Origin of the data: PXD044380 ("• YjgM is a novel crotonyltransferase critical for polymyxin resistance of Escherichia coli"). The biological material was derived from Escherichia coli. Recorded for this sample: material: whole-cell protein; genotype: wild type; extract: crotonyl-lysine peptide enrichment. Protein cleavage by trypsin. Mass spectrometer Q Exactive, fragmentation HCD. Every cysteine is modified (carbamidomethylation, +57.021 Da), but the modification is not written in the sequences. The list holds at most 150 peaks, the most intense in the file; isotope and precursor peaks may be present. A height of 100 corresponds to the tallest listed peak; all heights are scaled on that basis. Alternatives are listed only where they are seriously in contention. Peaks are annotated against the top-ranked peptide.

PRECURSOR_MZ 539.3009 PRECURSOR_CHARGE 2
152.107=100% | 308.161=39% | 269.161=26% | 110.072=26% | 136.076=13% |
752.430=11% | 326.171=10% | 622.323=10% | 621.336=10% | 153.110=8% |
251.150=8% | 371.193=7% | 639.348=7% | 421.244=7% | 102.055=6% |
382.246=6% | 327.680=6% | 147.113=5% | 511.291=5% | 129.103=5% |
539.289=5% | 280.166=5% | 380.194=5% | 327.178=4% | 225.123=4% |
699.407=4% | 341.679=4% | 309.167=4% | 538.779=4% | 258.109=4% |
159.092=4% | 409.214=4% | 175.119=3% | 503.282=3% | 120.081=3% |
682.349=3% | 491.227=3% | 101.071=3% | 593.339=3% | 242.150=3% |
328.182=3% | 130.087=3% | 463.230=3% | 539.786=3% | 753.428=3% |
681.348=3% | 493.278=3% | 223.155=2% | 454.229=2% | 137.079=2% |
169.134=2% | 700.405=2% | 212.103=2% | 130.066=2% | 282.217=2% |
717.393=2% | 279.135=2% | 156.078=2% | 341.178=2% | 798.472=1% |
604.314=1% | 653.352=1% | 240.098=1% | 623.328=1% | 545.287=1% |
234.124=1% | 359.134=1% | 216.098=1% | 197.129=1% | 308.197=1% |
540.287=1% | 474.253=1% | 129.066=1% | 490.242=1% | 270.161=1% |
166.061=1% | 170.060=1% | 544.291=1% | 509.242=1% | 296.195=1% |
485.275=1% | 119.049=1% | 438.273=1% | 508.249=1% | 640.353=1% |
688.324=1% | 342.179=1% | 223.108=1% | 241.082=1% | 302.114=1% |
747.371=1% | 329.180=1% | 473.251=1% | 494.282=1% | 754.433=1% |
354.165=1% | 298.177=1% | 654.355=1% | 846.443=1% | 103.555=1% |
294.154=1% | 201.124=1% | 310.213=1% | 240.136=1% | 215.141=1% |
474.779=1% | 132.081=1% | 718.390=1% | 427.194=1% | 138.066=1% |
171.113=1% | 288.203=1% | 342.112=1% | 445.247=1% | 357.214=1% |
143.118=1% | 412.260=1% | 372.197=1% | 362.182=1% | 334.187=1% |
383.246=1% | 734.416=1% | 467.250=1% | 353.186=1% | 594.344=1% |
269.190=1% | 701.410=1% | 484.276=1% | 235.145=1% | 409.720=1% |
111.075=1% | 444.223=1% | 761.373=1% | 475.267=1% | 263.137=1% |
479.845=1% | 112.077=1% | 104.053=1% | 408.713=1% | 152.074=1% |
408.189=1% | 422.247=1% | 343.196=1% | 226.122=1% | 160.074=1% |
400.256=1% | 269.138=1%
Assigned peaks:
y2 +HI: 269.161
y3 +L: 382.246
y4 +E: 511.291
y5 +Q: 639.348
y6 +L: 752.430
y7(2+) +K[Crotonyl]: 474.779
b2 +EK[Crotonyl]: 326.171
y2-H2O: 251.150
y4-H2O: 493.278
y5-H2O: 621.336
y5-NH3: 622.323
y6-H2O: 734.416
b2-H2O: 308.161
b3-H2O: 421.244
a1: 102.055
a2: 298.177
int(QE-H2O): 240.098
int(LQ): 242.150
int(QE): 258.109
int(K[Crotonyl]L-CO): 282.217
int(K[Crotonyl]L): 310.213
int(ELH-H2O): 362.182
int(LQE): 371.193
int(ELH): 380.194
int(K[Crotonyl]LQ): 438.273
int(LQEL): 484.276
int(QELH): 508.249
imm. Q: 101.071
imm. H: 110.072
imm. H isotope: 111.075
y2 isotope: 270.161
b2-H2O isotope: 309.167
int(LQE) isotope: 372.197
y3 isotope: 383.246
b3-H2O isotope: 422.247
y4-H2O isotope: 494.282
y5-NH3 isotope: 623.328
y5 isotope: 640.353
y6 isotope: 753.428
y6 2nd isotope: 754.433
Hits:
1. EK[Crotonyl]LQELHI	confident
Cleavages seen: 6 of 7
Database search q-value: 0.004
Protein: S-ribosylhomocysteine lyase (luxS, Q8X902)
Residues: 164-171
Species: Escherichia coli
Measured neutral mass: 1076.587 Da